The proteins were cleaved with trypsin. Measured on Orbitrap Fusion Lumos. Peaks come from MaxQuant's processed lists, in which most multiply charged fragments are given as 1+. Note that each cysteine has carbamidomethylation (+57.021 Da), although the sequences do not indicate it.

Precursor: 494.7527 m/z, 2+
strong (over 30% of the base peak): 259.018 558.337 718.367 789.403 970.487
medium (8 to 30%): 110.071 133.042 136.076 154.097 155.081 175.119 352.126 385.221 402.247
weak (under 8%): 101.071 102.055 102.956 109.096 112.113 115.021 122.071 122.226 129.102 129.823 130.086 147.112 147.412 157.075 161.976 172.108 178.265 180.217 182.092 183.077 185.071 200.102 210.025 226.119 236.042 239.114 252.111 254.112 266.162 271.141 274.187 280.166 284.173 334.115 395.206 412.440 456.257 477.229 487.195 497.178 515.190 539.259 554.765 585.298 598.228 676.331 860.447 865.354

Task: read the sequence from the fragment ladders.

At charge 2+, a precursor m/z of 494.7527 gives a neutral mass of 987.491 Da.

From the C-terminus, the y series, with water plus one proton (19.018) as its origin:
y1 175.119: +156.101 = R
y2 274.187: +99.068 = V
y3 402.247: +128.060 = Q
y ion 558.337: +156.090 = possibly R, or G + V (order not shown)
y ion 718.367: +160.030 = C(+57.02)
y ion 789.403: +71.036 = A
y ion 860.447: +71.044 = A
Last y -> MH+ (whole peptide): 128.05 = Q

Here is the b series, read from the N-terminus and starting from a proton (1.007):
b2 200.102: +199.095 = possibly A + Q (order not shown)
b3 271.141: +71.039 = A

The steps fix QAAC(156.090 Da)QVR, where a mass stands for residues that they leave open.

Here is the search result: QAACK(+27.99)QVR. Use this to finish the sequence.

Gap 156.090 -> K(+27.99) (156.090)
The whole peptide comes to 987.492 Da, against 987.491 measured.

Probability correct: 90%
Peak identities: 101.071 (a1), 133.042 (imm C(cam)), 172.108 (a2), 175.119 (y1), 182.092 (b2-H2O), 183.077 (b2-NH3), 200.102 (b2), 254.112 (b3-NH3), 271.141 (b3), 274.187 (y2), 385.221 (y3-NH3), 395.206 (y6 2+), 402.247 (y3), 558.337 (y4), 718.367 (y5), 789.403 (y6), 860.447 (y7)